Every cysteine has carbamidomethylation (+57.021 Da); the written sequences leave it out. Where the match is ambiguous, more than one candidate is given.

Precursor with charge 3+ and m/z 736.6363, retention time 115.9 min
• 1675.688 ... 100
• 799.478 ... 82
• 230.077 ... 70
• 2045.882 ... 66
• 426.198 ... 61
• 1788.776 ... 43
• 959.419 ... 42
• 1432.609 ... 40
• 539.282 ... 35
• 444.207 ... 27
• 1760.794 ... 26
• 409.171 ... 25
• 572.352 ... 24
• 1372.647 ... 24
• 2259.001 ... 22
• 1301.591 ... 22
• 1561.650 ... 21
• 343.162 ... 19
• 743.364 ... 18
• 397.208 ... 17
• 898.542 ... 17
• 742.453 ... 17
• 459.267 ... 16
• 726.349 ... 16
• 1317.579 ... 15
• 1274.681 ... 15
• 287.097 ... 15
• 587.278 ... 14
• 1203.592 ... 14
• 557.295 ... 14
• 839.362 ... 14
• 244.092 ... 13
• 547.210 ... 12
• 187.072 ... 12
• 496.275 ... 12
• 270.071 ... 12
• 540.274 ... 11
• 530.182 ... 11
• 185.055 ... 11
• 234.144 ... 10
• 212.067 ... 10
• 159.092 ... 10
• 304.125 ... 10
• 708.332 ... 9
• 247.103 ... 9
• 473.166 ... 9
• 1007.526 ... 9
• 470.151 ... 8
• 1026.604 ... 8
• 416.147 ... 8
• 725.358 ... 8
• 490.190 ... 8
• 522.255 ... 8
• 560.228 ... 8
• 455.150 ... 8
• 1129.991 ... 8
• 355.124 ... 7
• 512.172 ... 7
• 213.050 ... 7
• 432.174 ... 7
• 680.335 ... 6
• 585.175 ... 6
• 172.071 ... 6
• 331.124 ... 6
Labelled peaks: b2 230.077; b4-H2O 426.198; b5-H2O 539.282; b4 444.207; b3 343.162; b6 743.364; b6-NH3 726.349; y3-NH3 287.097; b5 557.295; internal-EGG 244.092; y6 547.210; y6-NH3 530.182; b2-H2O 212.067; imm W 159.092; y3 304.125; y2 247.103; y5-NH3 473.166; y4-NH3 416.147; b6-H2O 725.358; y5 490.190; b2-NH3 213.050; internal-TSDQ 432.174; internal-SDQ 331.124
Best match: DNLTLWTSDQQDDEGGEGNN [very likely, 90%]
Calculated mass: 2206.8887 Da
Precursor mass error: -0.7 ppm
Residues the ladder does not order: D1-N2, T7-E14, G16-E17
Apparently also in the isolation window: RVTDDARENEMDENLEQVGGIIGNLR (4+, m/z 736.61): y4 459.267; y5 572.352; b5 587.278; y7 742.453; y8 799.478; y9 898.542; y10 1026.604; b11 1317.579; b12 1432.609; b13 1561.650; b14 1675.688; b15 1788.776; b17 2045.882; b20 2259.001

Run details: Origin (species): Carassius carassius. Recorded for this sample: material: brain; extract: phosphopeptides (TiO2 enrichment). Digestion protease: trypsin. Instrument | Q Exactive.